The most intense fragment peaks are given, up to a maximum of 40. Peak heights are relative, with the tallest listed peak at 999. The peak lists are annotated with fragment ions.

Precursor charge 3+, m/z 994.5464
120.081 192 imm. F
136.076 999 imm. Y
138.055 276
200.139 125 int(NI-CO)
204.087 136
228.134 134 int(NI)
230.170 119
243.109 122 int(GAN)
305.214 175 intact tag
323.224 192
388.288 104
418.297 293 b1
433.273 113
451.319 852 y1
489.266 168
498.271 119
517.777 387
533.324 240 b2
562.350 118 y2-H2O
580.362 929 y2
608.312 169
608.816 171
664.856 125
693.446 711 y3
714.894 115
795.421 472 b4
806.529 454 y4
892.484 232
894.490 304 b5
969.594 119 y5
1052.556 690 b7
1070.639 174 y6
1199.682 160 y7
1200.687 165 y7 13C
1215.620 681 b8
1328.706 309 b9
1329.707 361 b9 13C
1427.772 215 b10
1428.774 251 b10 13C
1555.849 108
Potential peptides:
  (tmtpro)-IN(deam)FDVTGYIVGANIETYLLEK(tmtpro), 0.99
Mods: a TMTpro tag on the N-terminus, deamidation on N2 and a TMTpro tag on K21
Calculated mass: 2980.6294 Da
Bond coverage: 15 of 20
Precursor neutral mass: 2980.617 Da

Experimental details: Taxon: Homo sapiens. Enzyme: trypsin. Fragmentation by HCD; spectra measured on Orbitrap Exploris 480.